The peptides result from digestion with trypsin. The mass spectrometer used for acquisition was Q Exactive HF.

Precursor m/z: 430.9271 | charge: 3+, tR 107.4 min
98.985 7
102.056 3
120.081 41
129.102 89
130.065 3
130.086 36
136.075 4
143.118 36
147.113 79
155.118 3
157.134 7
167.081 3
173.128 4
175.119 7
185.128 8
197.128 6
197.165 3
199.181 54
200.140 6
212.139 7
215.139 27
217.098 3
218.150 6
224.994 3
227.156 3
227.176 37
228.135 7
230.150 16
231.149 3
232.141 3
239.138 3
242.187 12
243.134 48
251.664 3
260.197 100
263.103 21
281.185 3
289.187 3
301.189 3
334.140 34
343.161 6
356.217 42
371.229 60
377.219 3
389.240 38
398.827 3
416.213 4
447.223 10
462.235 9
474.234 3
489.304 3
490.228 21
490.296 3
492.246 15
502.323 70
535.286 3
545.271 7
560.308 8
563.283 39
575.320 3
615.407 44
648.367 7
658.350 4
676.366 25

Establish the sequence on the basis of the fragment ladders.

The precursor is at m/z 430.9271, its charge is 3+, and its neutral mass is 1289.759 Da.

The y ions, taken from the C-terminus, build up from water plus a proton (19.018):
y1 147.113: +128.095 = K
y2 260.197: +113.084 = L/I
y3 389.240: +129.043 = E
y4 502.323: +113.083 = L/I
y5 615.407: +113.084 = L/I
The gap from the last y ion to the whole peptide (MH+) is 675.36, which corresponds to an open gap

b ladder, read from the N-terminal end, beginning with a proton (1.007):
b2 230.150: +229.143 = tentatively K + T, order unknown
b3 377.219: +147.069 = F
b4 492.246: +115.027 = D
b5 563.283: +71.037 = A
b6 676.366: +113.083 = L/I

These singly charged ions give only part of the sequence: {229.143}FDALLLELK. Read L as L or I.

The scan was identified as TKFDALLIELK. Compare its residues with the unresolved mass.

The gap of 229.143 is TK, calculated 229.143.
Peptide mass: 1289.759 Da (calculated).

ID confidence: very strong, 99%
Peaks accounted for: 147.113: y1, 260.197: y2, 389.240: y3, 502.323: y4, 251.664: y4 2+, 615.407: y5, 230.150: b2, 377.219: b3, 492.246: b4, 563.283: b5, 676.366: b6, 129.102: y1-H2O, 130.086: y1-NH3, 242.187: y2-H2O, 371.229: y3-H2O, 212.139: b2-H2O, 474.234: b4-H2O, 545.271: b5-H2O, 658.350: b6-H2O, 535.286: a5, 648.367: a6, 157.134: int(AL-CO), 185.128: int(AL), 199.181: int(LL-CO), 215.139: int(IE-CO), 227.176: int(LL), 243.134: int(IE), 263.103: int(FD), 334.140: int(FDA), 356.217: int(LIE), 447.223: int(FDAL), 462.235: int(KFDA), 102.056: immonium E, 120.081: immonium F